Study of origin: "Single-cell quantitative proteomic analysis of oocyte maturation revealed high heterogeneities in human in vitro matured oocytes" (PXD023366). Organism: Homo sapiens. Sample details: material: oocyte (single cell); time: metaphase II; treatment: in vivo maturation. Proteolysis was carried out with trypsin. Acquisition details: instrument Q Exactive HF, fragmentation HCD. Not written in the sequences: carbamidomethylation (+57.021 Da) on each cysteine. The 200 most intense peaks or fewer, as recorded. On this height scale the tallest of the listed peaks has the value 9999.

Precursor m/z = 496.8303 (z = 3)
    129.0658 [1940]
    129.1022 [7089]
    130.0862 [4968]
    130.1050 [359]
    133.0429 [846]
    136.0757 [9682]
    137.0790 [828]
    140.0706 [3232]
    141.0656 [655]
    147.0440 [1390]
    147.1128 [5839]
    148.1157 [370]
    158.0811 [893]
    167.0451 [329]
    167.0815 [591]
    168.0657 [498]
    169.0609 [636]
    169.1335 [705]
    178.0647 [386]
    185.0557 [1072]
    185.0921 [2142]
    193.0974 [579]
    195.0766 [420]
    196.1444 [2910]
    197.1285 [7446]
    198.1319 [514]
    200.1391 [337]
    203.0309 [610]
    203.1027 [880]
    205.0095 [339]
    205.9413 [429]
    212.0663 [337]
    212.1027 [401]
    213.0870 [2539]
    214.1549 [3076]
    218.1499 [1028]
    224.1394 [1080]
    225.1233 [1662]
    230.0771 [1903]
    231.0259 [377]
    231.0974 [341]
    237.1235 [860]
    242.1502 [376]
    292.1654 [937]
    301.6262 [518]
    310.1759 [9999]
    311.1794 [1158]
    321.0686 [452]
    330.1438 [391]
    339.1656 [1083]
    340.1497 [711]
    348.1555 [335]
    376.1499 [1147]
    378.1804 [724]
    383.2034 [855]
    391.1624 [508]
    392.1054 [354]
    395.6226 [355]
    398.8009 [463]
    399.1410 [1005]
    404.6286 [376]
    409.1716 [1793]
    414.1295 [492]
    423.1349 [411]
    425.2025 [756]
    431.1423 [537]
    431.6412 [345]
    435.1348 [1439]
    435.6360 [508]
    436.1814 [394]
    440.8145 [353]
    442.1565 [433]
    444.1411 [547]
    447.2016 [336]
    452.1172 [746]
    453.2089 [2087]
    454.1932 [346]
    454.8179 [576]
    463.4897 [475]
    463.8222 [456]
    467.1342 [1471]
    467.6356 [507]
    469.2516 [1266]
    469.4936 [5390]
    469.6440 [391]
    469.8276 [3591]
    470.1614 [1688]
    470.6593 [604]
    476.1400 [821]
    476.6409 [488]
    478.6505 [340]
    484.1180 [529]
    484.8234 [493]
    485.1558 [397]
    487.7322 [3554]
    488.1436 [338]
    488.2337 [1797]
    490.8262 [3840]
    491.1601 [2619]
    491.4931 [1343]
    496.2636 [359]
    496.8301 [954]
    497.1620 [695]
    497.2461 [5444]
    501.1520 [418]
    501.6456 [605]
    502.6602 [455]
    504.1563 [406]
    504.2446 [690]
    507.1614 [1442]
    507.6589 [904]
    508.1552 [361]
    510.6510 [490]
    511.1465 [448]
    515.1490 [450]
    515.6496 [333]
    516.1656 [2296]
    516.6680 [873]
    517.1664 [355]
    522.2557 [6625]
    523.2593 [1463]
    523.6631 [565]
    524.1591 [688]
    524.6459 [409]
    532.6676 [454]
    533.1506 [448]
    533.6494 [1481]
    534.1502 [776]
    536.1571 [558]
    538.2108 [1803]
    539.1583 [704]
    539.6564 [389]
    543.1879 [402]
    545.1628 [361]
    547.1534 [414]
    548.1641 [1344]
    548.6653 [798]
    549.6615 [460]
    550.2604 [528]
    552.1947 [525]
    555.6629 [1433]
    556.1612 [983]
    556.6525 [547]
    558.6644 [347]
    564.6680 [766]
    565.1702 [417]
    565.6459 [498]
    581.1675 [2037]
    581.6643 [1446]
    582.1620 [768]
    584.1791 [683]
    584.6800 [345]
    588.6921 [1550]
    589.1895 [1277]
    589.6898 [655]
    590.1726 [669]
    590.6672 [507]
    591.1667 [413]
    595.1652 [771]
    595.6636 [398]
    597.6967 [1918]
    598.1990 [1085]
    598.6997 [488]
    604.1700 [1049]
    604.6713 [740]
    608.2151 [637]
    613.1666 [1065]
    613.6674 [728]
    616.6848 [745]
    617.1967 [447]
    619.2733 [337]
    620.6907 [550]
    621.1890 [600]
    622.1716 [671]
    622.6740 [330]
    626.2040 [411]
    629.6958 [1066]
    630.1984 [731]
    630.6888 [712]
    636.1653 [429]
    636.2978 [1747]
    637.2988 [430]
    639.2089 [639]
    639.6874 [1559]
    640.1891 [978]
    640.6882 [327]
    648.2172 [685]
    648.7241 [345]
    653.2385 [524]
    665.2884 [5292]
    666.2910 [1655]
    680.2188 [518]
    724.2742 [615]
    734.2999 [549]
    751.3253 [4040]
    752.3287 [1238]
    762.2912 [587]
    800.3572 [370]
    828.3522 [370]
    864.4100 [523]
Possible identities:
1) ETYGEM[Oxidation]ADCCAK with a calcium ion in place of two protons (+37.947 Da) (unlocalised) (90%)
Organism: Homo sapiens
Labelled peaks: 136.0757 is immonium Y, 129.1022 is y1-18, 147.1128 is y1, 130.0862 is y1-17, 490.8262 is prec-18^3, 491.1601 is prec-18^3 M+1, 213.0870 is b2-18, 516.1656 is y9-64^2, 597.6967 is y10-64^2, 538.2108 is y4, 548.1641 is y9^2, 491.4931 is prec-18^3 M+2, 376.1499 is b3-18, 598.1990 is y10-64^2 M+1, 629.6958 is y10^2, 218.1499 is y2, 496.8301 is prec^3, 203.1027 is a2, 516.6680 is y9-64^2 M+1, 133.0429 is immonium C(cam), 137.0790 is immonium Y M+1, 548.6653 is y9^2 M+1, 630.1984 is y10^2 M+1, 378.1804 is y3, 539.1583 is y9-18^2, 497.1620 is prec^3 M+1, 648.2172 is y11-64^2, 724.2742 is y6, 621.1890 is y10-17^2, 620.6907 is y10-18^2, 653.2385 is y5, 680.2188 is y11^2, 510.6510 is y8-18^2, 598.6997 is y10-64^2 M+2, 539.6564 is y9-18^2 M+1, 148.1157 is y1 M+1, 130.1050 is y1-18 M+1, 517.1664 is y9-64^2 M+2, 392.1054 is int CCA, 648.7241 is y11-64^2 M+1, 231.0974 is b2, 200.1391 is y2-18